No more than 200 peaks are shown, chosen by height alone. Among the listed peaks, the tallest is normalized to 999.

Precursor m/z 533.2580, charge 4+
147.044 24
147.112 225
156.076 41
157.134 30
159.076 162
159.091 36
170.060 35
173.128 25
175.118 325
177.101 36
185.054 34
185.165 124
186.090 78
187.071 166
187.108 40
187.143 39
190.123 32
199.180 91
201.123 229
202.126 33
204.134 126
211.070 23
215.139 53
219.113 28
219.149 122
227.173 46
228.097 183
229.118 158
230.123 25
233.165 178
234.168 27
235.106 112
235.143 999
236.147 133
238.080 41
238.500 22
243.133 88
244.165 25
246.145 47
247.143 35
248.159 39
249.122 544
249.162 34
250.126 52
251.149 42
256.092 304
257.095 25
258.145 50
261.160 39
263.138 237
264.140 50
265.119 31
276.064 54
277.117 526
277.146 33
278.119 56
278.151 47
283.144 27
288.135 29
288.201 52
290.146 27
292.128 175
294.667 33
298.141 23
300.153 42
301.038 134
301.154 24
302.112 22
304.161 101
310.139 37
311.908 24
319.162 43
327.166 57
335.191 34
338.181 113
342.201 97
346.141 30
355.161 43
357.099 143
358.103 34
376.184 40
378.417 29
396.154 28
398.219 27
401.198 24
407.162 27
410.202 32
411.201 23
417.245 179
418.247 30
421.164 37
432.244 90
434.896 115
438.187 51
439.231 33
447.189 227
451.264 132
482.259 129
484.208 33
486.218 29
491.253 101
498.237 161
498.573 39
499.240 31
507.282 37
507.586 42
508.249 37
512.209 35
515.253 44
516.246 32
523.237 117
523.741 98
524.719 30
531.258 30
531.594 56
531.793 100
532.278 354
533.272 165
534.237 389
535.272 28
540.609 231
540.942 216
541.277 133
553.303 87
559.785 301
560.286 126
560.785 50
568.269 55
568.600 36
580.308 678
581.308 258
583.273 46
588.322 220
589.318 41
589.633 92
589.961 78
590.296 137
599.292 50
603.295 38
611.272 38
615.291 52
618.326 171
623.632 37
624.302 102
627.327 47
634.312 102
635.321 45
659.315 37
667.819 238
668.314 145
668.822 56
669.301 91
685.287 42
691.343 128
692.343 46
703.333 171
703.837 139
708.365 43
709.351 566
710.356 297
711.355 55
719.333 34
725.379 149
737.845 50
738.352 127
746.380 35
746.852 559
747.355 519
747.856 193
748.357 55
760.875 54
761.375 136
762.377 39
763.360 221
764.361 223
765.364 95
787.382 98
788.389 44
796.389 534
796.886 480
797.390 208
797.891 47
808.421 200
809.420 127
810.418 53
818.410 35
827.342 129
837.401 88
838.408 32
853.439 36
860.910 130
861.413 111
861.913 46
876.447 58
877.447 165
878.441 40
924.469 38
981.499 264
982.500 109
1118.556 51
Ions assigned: y1+ +R (175.12), y2+ +Y (338.18), y3+ +I (451.26), y4+ +H (588.32), y4++ (294.67), y5+ +H (725.38), y6+ +Q (853.44), y7+ +A (924.47), y8+ +G (981.50), y8++ (491.25), y9+ +H (1118.56), y9++ (559.79), y10++ +E (624.30), y11++ +S (667.82), y13++ +SA (746.85), y13+++ (498.24), y14+++ +V (531.26), y15++ +E (860.91), b2+ +YV (263.14), b3+ +F (410.20), b7+ (796.39), y13-H2O++ (737.85), y14-H2O++ (787.38), a2+ (235.14), VSA internal (258.15), VFE internal (376.18), a2+ M+1 (236.15), b2+ M+1 (264.14), y13+++ M+1 (498.57), y14+++ M+1 (531.59), y9++ M+1 (560.29), y9++ M+2 (560.79), y13++ M+1 (747.36), y13++ M+2 (747.86), y13++ M+3 (748.36), b7+ M+1 (797.39), y15++ M+1 (861.41), y15++ M+2 (861.91), y8+ M+1 (982.50)
Candidate peptides:
  YVFEVSASEHGAQHHIYR, very strong, 99%
Formula: C96H136N28O28
Monoisotopic mass: 2129.0079 Da
Explained intensity: 30%
Bond coverage: 15 of 17
Protein match: Transcriptional enhancer factor TEF-3 (TEAD4, Q15561)
Protein's organism: Homo sapiens
Order not shown by the fragments: Y1-V2, S6-A7

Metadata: Organism: Homo sapiens. Peptide fragmentation: HCD.